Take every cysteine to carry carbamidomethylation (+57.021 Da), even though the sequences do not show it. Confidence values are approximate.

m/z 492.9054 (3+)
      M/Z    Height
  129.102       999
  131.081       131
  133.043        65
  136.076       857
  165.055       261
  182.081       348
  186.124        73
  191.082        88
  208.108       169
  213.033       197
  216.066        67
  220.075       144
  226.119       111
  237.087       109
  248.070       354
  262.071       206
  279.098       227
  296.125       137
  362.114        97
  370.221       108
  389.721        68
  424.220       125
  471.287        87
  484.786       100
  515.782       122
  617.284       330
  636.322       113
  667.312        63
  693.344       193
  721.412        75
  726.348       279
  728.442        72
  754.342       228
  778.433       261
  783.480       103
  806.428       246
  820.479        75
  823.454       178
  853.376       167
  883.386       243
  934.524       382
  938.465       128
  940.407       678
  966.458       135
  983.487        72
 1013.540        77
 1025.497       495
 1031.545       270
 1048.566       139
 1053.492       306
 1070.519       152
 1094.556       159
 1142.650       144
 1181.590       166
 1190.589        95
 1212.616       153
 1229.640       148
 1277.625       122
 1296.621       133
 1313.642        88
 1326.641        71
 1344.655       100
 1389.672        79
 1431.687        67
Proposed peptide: SCNVRHEGLKNY
Match probability: 99%
Modified residues: only the fixed ones; Chemical formula: C61H97N21O20S; Bonds covered: 10 of 11; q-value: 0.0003; Precursor neutral mass: 1475.694 Da
Fragment matches: 136.08 -> Y immonium; 940.41 -> b8; 1025.50 -> a9; 248.07 -> b2; 182.08 -> y1; 617.28 -> b5; 1053.49 -> b9; 726.35 -> a6; 883.39 -> b7; 754.34 -> b6; 279.10 -> y2-NH3; 1181.59 -> b10; 1212.62 -> y10-NH3; 1229.64 -> y10; 220.08 -> a2; 296.13 -> y2; 424.22 -> y3; 1277.63 -> b11-H2O; 370.22 -> internal NVR; 362.11 -> b3; 1389.67 -> y11; 133.04 -> C(cam) immonium

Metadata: This one is from Caenorhabditis elegans. Experimental condition: strain: syp-4::ha(ie29); gfp::cosa-1(meIs8); genotype: HA-tagged SYP-4, GFP-tagged COSA-1; material: meiotic nuclei from germline; time: young adult (48 hours after L1); medium: peptone-enriched nematode growth medium with E. coli OP50; treatment: bait: anti-HA antibody (SYP-4::HA); extract: anti-HA immunoprecipitation, in-gel digestion. The enzyme used for digestion was chymotrypsin.